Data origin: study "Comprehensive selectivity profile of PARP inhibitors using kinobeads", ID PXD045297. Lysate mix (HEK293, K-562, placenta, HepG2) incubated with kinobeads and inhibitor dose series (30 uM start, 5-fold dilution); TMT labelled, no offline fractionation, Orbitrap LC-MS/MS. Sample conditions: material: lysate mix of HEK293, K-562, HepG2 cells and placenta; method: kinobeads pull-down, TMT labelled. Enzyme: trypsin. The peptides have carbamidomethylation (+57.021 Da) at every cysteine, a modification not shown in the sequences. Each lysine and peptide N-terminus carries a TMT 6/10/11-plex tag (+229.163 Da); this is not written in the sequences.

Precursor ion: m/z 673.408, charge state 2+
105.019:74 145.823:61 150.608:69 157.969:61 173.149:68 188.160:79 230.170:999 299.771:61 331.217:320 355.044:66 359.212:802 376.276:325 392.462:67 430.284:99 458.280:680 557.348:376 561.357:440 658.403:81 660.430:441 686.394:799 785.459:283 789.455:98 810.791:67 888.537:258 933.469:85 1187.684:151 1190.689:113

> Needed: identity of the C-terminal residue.
K, that is, lysine.

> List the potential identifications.
EVVEVGQK
Confidence: 99%
Lower-ranked matches: n/a

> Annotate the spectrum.
230.170  tag ion
331.217  a1
359.212  b1
376.276  y1
430.284  a2
458.280  b2
557.348  b3
561.357  y3
660.430  y4
686.394  b4
785.459  b5
789.455  y5
888.537  y6

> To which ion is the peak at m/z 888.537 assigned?
Peak at m/z 888.537, assigned y6: the last 6 residues (VEVGQK), charge 1+.

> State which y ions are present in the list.
y1, y3, y4, y5 and y6.

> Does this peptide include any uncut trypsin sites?
No.

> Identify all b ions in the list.
b1, b2, b3, b4 and b5.